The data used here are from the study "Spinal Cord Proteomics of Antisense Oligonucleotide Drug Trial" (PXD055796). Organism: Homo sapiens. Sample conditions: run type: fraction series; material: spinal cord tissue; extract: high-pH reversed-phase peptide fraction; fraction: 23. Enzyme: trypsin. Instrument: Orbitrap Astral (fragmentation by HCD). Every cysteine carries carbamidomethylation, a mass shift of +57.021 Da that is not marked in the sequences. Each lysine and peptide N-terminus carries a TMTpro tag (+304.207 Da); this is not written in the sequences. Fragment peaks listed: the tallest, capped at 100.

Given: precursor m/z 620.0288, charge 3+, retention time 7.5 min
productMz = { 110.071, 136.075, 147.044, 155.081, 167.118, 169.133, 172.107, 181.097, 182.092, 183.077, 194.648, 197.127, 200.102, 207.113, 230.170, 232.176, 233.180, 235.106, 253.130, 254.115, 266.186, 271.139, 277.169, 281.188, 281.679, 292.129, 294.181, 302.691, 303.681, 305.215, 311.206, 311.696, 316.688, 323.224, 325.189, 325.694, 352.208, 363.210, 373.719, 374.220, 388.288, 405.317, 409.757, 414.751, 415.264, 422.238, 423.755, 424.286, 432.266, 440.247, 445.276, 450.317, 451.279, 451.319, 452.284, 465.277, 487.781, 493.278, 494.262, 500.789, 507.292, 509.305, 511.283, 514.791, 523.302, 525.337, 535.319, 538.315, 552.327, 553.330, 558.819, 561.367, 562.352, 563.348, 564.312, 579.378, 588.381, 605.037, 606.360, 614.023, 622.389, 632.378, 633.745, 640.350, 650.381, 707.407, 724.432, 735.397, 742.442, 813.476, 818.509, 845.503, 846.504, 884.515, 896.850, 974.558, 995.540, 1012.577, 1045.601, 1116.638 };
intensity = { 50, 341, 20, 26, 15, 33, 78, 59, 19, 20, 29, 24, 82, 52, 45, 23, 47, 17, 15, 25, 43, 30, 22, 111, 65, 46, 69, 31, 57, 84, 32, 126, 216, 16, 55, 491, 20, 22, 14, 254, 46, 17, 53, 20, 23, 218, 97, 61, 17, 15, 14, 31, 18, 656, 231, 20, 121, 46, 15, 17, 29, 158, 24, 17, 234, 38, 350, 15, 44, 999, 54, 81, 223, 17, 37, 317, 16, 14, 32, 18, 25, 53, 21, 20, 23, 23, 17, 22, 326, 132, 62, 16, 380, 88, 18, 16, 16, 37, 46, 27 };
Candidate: FTPPVQAAYQK (confidence 0.99)
Molecular formula: C75[13C]14H138N16[15N]4O22
Calculated monoisotopic mass: 1857.0646 Da
Precursor error: +0.0 ppm
Explained intensity: 64%
Protein's organism: Homo sapiens
Measured neutral mass: 1857.065 Da
Residues whose order the peaks leave open: P4-V5
Peak identities: {"b2": 553.33, "y1": 451.32, "b5": 846.50, "b2-H2O": 535.32, "Y immonium": 136.08, "y3": 742.44, "y2": 579.38, "b1": 452.28, "y2-NH3": 562.35, "internal-PPVQ": 422.24, "y4": 813.48, "y5": 884.52, "tag ion": 305.22, "internal-QA": 200.10, "y2-H2O": 561.37, "internal-QA-CO": 172.11, "internal-PPV": 294.18, "y2-NH3++": 281.68, "a5": 818.51, "a1": 424.29, "internal-PVQ": 325.19, "b3-H2O": 632.38, "internal-AY-CO": 207.11, "internal-YQ": 292.13, "internal-PPVQA": 493.28, "b7": 1045.60, "a2": 525.34, "y6": 1012.58, "internal-PPVQAA": 564.31, "internal-PV-CO": 169.13, "internal-QAA": 271.14, "b8": 1116.64, "a3": 622.39, "internal-PV": 197.13, "b3": 650.38, "y3-NH3++": 363.21, "prec-H2O+++": 614.02, "internal-AY": 235.11, "y3-H2O": 724.43, "b6": 974.56, "y6-NH3": 995.54}